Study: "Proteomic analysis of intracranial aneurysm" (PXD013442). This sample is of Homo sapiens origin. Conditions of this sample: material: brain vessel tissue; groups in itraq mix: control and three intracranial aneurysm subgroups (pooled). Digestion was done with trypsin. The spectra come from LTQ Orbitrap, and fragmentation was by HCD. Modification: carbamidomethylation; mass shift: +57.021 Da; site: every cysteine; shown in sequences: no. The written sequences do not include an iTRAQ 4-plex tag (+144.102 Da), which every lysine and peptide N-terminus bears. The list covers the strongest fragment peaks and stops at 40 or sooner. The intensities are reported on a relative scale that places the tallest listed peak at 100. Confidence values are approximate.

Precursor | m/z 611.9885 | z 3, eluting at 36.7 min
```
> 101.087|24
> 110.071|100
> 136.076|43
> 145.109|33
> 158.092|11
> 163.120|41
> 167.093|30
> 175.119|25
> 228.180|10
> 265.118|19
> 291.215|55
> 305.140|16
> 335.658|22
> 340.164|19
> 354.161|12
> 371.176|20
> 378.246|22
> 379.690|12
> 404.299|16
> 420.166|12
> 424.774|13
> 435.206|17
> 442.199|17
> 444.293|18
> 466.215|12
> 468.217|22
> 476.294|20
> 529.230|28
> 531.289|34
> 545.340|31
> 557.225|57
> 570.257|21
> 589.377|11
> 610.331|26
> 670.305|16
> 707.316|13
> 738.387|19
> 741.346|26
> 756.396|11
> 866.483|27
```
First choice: DCHLAQVPSHTVVAR
Match probability: 0.98
Close rivals: none in contention
Modifications: only the fixed ones | Molecular formula: C75[13C]3H128N25[15N]O23S | Monoisotopic mass: 1832.9437 Da | Precursor error: -0.0 ppm | Cleavages seen: 9 of 14 | Source protein: Serotransferrin (TF, P02787) | Location: 259-273 | Order taken from the database: D1-C2, P8-H10, V12-A14
Assignments: 110.071 is imm H; 145.109 is tag ion; 158.092 is y1-NH3; 175.119 is y1; 335.658 is b4++; 371.176 is b5++; 420.166 is b2; 435.206 is b6++; 444.293 is y4; 529.230 is a3; 545.340 is y5; 557.225 is b3; 670.305 is b4; 741.346 is b5; 866.483 is y8